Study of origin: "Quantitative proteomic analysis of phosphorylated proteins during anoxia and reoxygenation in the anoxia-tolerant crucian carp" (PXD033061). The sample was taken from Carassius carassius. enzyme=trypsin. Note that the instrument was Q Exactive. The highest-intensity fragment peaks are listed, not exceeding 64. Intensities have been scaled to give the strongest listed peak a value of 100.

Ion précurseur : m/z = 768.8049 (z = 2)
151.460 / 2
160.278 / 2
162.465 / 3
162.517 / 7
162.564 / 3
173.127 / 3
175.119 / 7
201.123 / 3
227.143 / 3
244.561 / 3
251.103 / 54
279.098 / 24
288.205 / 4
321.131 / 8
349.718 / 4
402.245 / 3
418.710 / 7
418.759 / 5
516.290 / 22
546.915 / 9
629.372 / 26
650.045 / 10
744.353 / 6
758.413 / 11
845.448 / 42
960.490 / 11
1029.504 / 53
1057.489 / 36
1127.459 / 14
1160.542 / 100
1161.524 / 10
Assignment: DYMS[+79.9663]DSELNNLR
Estimated probability: 99%
PTMs: phosphorylation on S4; Formula: C59H94N17O27PS; Mass error: -0.7 ppm; Backbone bonds with an ion: 8 of 11; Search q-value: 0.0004
Explained peaks:
- y10-H3PO4, 1160.54
- a2, 251.10
- y9-H3PO4, 1029.50
- y7, 845.45
- y5, 629.37
- b2, 279.10
- y4, 516.29
- y6, 758.41
- y1, 175.12
- y2, 288.21
- y3, 402.25